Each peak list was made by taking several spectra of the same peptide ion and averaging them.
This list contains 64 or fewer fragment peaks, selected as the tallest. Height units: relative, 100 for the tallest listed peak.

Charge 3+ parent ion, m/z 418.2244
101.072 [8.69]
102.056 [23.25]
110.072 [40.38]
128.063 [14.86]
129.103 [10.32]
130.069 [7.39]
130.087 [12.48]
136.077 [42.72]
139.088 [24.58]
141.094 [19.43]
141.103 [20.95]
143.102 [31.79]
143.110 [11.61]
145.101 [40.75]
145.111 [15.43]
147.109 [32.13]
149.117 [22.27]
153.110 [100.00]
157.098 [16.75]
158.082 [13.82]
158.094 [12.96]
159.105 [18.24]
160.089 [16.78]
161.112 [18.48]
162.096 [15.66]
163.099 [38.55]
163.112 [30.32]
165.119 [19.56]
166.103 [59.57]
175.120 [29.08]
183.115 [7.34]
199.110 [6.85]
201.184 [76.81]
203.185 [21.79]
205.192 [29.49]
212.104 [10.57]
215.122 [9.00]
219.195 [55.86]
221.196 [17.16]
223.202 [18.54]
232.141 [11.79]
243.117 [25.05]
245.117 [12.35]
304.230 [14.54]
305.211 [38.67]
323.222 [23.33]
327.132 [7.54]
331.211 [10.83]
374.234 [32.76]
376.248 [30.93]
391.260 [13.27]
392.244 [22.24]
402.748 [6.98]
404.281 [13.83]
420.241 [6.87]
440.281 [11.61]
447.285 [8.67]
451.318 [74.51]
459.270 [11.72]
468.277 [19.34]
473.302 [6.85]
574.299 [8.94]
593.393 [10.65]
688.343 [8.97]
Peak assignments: 136.077 imm(Y), 305.211 whole tag, 175.120 y_1, 468.277 b_1, 158.094 y_1-NH3, 232.141 y_2, 459.270 y_4, 440.281 a_1, 331.211 y_3, 688.343 y_6, 574.299 y_5, 101.072 imm(Q)
Candidate sequences:
#1 (+304.21)-YPNDQVGR - very high, 99%
Mods: an iTRAQ 8-plex tag on the N-terminus
Molecular formula: C47[13C]7H85N16[15N]O17
Calculated monoisotopic mass: 1251.6515 Da
Cleavages seen: 7 of 7

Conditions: The biological material was derived from Escherichia coli. Which fragmentation method? HCD.